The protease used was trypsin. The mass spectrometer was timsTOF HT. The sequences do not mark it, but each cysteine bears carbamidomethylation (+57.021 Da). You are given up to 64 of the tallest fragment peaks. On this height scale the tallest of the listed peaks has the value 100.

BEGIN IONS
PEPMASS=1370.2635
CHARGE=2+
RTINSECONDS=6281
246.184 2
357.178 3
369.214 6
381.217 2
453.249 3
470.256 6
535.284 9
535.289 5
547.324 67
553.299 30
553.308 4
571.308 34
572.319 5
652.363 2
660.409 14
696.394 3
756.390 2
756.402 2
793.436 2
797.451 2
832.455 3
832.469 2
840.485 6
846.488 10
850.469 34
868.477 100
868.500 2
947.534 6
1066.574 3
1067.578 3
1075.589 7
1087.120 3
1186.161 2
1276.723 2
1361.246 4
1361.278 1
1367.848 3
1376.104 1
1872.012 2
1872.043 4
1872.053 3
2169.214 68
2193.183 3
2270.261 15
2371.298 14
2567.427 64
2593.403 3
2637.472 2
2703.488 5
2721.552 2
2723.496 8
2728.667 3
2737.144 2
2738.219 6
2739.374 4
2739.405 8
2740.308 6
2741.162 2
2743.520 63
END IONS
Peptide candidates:
* TAPVTTPSIPTPIQFLQTWLPGFVK, probability 0.99
Modified residues: none; Molecular formula: C132H203N29O34; Mass error: +2.8 ppm; Bonds covered: 14 of 24; Specificity: one end was not made by the enzyme
Peak identities: 868.48 = b9 | 2169.21 = y19 | 547.32 = y5 | 2567.43 = y23 | 571.31 = b6 | 850.47 = b9-H2O | 553.30 = b6-H2O | 2270.26 = y20 | 2371.30 = y21 | 660.41 = y6 | 846.49 = y7 | 1075.59 = y9 | 947.53 = y8 | 369.21 = b4 | 470.26 = b5 | 840.49 = a9 | 1361.25 = prec-H2O++ | 1872.04 = y16 | 1067.58 = b11 isotope | 2193.18 = b20 | 2593.40 = b24 | 1066.57 = b11 | 1276.72 = b13 | 1186.16 = y21++ | 246.18 = y2